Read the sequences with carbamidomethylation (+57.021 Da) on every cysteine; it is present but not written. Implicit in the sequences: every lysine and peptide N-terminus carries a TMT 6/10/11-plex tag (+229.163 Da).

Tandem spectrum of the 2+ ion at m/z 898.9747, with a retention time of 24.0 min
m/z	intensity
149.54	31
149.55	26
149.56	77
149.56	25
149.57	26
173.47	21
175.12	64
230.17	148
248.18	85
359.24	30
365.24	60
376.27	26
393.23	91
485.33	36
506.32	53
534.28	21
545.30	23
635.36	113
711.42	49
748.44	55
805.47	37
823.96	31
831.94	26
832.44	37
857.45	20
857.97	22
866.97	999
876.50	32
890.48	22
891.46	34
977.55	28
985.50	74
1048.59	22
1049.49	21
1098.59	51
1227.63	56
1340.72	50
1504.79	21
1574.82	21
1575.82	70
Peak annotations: y1 +R 175.12, y3 +AL 359.24, y5 +GE 545.30, b1 +Y 393.23, b2 +L 506.32, b3 +E 635.36, b4 +L 748.44, b5 +G 805.47, b6 +A 876.50, b7 +T 977.55, b8 +A 1048.59, y9-CH4SO 857.45, y11-CH4SO 985.50, y12-CH4SO 1098.59, y13-CH4SO 1227.63, y14-CH4SO 1340.72, a1 365.24, precursor-CH4SO(2+) 866.97, tag ion 230.17
Matches:
- YLELGATAGM(+15.99)GEALR - confident
Chemical formula: C75[13C]4H130N19[15N]O25S | Bond coverage: 11 of 14 | Protein match: Glucanase (CTHT_0045780, G0S9G3) | Protein's organism: Chaetomium thermophilum | Stretches of unproven order: G9-M10, G11-E12, A13-L14

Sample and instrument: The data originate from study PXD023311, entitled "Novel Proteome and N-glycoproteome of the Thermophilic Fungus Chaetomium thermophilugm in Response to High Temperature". The sample was sourced from Thermochaetoides thermophila. Recorded for this sample: strain: CGMCC 3.17990; material: mycelium; medium: CCM medium; time: 3 days growth; temperature: 30, 50 and 55 °C mixed in one TMT set; fraction: 5. Protease used: trypsin. MS/MS on Q Exactive Plus, fragmentation by HCD.